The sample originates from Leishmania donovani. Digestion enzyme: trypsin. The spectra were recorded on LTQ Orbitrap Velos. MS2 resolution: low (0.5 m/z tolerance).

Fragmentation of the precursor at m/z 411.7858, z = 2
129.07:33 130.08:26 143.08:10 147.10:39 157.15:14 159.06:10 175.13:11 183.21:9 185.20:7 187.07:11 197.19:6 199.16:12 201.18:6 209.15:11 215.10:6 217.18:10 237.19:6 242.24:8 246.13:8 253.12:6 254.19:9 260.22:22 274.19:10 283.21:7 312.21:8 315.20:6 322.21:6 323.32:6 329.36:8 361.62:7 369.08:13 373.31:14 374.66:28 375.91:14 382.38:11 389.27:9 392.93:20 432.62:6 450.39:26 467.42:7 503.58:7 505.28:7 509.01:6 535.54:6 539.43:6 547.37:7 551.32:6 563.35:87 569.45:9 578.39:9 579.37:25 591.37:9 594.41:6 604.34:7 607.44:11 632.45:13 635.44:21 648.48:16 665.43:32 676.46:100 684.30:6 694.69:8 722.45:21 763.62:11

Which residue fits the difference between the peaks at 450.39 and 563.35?
Difference 112.96, in line with leucine or isoleucine (L/I) (residue mass 113.08).

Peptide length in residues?
The peptide is 7 residues long.

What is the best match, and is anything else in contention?
RPPVLLK (98%)

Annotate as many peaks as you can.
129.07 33 a1 or y1-H2O
130.08 26 unassigned
143.08 10 unassigned
147.10 39 y1
157.15 14 unassigned
159.06 10 unassigned
175.13 11 unassigned
183.21 9 unassigned
185.20 7 unassigned
187.07 11 unassigned
197.19 6 unassigned
199.16 12 unassigned
201.18 6 unassigned
209.15 11 unassigned
215.10 6 unassigned
217.18 10 unassigned
237.19 6 b2-NH3
242.24 8 y2-H2O
246.13 8 unassigned
253.12 6 unassigned
254.19 9 b2
260.22 22 y2
274.19 10 unassigned
283.21 7 unassigned
312.21 8 unassigned
315.20 6 unassigned
322.21 6 unassigned
323.32 6 unassigned
329.36 8 unassigned
361.62 7 unassigned
369.08 13 unassigned
373.31 14 y3
374.66 28 unassigned
375.91 14 unassigned
382.38 11 unassigned
389.27 9 unassigned
392.93 20 unassigned
432.62 6 unassigned
450.39 26 b4
467.42 7 unassigned
503.58 7 unassigned
505.28 7 unassigned
509.01 6 unassigned
535.54 6 unassigned
539.43 6 unassigned
547.37 7 unassigned
551.32 6 unassigned
563.35 87 b5
569.45 9 y5
578.39 9 unassigned
579.37 25 unassigned
591.37 9 unassigned
594.41 6 unassigned
604.34 7 unassigned
607.44 11 unassigned
632.45 13 unassigned
635.44 21 unassigned
648.48 16 a6 or y6-H2O
665.43 32 unassigned
676.46 100 b6
684.30 6 unassigned
694.69 8 unassigned
722.45 21 unassigned
763.62 11 unassigned